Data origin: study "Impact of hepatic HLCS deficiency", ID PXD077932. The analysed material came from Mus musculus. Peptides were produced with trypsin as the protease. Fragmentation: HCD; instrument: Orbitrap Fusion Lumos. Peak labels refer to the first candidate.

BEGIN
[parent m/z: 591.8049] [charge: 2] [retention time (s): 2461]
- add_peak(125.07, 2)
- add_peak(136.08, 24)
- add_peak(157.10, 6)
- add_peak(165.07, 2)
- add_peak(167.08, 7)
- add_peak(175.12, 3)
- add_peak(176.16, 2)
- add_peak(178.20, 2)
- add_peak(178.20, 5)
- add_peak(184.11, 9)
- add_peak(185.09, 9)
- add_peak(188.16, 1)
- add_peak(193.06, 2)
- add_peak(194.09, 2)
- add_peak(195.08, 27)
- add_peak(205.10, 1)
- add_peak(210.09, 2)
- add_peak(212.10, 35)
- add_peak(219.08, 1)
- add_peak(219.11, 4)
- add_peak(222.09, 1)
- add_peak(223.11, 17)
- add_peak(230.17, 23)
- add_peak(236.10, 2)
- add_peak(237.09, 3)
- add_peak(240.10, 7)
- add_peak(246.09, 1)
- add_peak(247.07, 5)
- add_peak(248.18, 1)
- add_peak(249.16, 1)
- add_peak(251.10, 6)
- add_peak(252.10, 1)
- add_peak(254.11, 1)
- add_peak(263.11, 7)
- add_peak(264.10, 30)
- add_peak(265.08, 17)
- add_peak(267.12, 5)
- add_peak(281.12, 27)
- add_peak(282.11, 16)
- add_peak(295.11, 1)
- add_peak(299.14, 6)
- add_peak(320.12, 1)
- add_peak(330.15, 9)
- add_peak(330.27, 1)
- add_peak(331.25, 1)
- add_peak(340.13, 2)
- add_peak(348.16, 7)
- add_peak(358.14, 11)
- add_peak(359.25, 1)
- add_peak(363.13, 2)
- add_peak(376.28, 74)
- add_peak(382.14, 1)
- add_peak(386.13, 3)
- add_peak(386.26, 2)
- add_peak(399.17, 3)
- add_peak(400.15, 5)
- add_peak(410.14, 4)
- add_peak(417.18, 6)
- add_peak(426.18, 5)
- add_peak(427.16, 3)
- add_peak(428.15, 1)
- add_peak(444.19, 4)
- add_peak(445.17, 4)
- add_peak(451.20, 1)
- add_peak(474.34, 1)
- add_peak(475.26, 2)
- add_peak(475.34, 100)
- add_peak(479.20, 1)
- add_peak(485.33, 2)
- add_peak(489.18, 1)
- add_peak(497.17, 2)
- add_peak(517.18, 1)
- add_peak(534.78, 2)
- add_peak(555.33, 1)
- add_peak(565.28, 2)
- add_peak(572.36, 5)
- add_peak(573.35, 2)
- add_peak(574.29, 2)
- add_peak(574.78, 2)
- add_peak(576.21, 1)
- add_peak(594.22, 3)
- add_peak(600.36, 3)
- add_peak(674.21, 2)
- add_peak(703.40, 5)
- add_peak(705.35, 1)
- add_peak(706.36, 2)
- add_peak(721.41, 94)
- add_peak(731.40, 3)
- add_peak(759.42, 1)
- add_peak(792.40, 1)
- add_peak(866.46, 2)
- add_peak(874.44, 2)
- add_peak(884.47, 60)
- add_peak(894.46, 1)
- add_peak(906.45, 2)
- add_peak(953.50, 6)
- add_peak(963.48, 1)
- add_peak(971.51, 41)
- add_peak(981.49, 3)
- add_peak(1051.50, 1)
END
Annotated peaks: 376.28 is y_1, 475.34 is y_2, 721.41 is y_4, 884.47 is y_5, 971.51 is y_6, 534.78 is y_7++, 212.10 is b_2, 299.14 is b_3, 359.25 is y_1-NH3, 572.36 is y_3-H2O, 573.35 is y_3-NH3, 703.40 is y_4-H2O, 866.46 is y_5-H2O, 953.50 is y_6-H2O, 194.09 is b_2-H2O, 195.08 is b_2-NH3, 281.12 is b_3-H2O, 282.11 is b_3-NH3, 444.19 is b_4-H2O, 445.17 is b_4-NH3, 576.21 is b_5-NH3, 184.11 is a_2, 157.10 is PS-CO internal, 167.08 is PS-H2O internal, 185.09 is PS internal, 219.08 is MD-CO internal, 223.11 is SY-CO internal, 247.07 is MD internal, 251.10 is SY internal, 267.12 is YM-CO internal, 295.11 is YM internal, 330.15 is PSY-H2O internal, 348.16 is PSY internal, 382.14 is SYM internal, 410.14 is YMD internal, 479.20 is PSYM internal, 497.17 is SYMD internal, 594.22 is PSYMD internal, 136.08 is immonium Y, 230.17 is tag ion
Interpretation: NPSYMDVK[+229.1629] (0.99)
Mods: a TMT 6/10/11-plex tag on K8; Formula: C49[13C]4H84N11[15N]O16S; Precursor error: -0.1 ppm; Source protein: Microsomal triglyceride transfer protein large subunit (Mttp, O08601); Measured neutral mass: 1181.595 Da